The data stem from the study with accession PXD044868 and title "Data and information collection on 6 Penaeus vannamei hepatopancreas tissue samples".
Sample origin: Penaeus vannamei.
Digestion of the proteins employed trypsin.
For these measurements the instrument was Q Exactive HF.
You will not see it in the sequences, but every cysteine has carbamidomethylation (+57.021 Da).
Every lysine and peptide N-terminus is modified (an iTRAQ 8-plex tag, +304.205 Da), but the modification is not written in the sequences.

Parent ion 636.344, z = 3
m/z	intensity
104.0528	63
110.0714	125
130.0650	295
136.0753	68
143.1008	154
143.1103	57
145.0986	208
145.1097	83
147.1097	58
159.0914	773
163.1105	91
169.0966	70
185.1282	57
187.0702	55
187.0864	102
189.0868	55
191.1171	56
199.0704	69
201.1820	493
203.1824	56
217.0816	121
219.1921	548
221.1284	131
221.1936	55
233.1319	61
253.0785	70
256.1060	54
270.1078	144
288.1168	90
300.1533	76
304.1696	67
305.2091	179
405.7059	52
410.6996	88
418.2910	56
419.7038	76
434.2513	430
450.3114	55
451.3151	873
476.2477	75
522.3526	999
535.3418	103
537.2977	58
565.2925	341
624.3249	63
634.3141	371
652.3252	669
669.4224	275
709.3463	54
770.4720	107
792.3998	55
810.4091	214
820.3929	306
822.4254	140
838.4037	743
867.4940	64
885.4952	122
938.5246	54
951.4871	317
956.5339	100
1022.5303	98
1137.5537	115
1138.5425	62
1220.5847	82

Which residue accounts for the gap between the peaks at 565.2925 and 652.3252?
Gap of 87.0327 observed, consistent with residue mass 87.0320 for serine (S).

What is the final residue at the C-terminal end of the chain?
That is lysine (K).

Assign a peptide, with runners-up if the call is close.
EMSWIADTFAK
Conf.: 99%

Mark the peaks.
y1 +K at 451.3151, y2 +A at 522.3526, y3 +F at 669.4224, y4 +T at 770.4720, y5 +D at 885.4952, y6 +A at 956.5339, b1 +E at 434.2513, b2 +M at 565.2925, b3 +S at 652.3252, b4 +W at 838.4037, b5 +I at 951.4871, b6 +A at 1022.5303, b7 +D at 1137.5537, y5-H2O at 867.4940, y6-H2O at 938.5246, b3-H2O at 634.3141, b4-H2O at 820.3929, b8-H2O at 1220.5847, a2 at 537.2977, a3 at 624.3249, a4 at 810.4091, int. IA at 185.1282, int. AD at 187.0702, int. DT-CO at 189.0868, int. DT-H2O at 199.0704, int. DT at 217.0816, int. ADT-H2O at 270.1078, int. ADT at 288.1168, int. IAD at 300.1533, M immonium at 104.0528, W immonium at 159.0914, intact tag at 305.2091

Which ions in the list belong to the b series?
b1, b2, b3, b4, b5, b6 and b7.

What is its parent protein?
glutamate dehydrogenase [NAD(P)(+)] (GDH, A0A075DZ12), residues 205 to 215.

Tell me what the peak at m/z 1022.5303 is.
m/z 1022.5303 is identified as b6, representing the first 6 residues (EMSWIA), charge 1+.